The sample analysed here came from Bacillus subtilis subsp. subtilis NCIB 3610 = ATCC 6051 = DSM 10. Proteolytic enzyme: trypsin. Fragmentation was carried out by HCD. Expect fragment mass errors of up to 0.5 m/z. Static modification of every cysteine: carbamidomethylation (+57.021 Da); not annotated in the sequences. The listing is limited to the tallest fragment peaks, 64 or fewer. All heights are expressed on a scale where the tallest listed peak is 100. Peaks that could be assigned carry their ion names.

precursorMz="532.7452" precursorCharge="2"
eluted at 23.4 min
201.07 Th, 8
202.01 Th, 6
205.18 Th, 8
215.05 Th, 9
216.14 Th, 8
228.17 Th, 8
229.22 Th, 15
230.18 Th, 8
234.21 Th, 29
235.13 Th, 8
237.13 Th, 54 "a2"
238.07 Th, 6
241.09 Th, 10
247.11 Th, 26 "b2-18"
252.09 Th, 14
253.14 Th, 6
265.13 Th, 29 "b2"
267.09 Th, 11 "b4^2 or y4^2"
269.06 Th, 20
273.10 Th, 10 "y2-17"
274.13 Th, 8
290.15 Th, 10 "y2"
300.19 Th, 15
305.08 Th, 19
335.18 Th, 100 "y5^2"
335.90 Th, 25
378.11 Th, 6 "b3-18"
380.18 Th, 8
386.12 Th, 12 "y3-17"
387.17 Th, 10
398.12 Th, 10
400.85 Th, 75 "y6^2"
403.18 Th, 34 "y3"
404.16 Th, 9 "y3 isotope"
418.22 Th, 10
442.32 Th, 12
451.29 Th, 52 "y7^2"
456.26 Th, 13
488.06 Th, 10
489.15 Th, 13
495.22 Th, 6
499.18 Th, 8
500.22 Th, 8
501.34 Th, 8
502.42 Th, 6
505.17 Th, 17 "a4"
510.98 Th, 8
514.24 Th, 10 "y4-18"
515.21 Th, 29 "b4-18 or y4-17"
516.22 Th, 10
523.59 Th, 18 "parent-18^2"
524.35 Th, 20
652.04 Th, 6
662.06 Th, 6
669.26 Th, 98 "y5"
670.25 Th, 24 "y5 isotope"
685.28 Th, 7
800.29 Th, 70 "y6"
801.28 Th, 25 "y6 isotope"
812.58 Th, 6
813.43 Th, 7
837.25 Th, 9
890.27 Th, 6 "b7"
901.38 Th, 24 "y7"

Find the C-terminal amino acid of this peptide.
The residue is arginine (R).

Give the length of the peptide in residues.
A total of 8 residues.

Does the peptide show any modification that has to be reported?
No, there is none to report.

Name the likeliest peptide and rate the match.
YTMHEIDR (0.99)

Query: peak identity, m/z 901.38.
m/z 901.38: y7, the last 7 residues (TMHEIDR), charge 1+.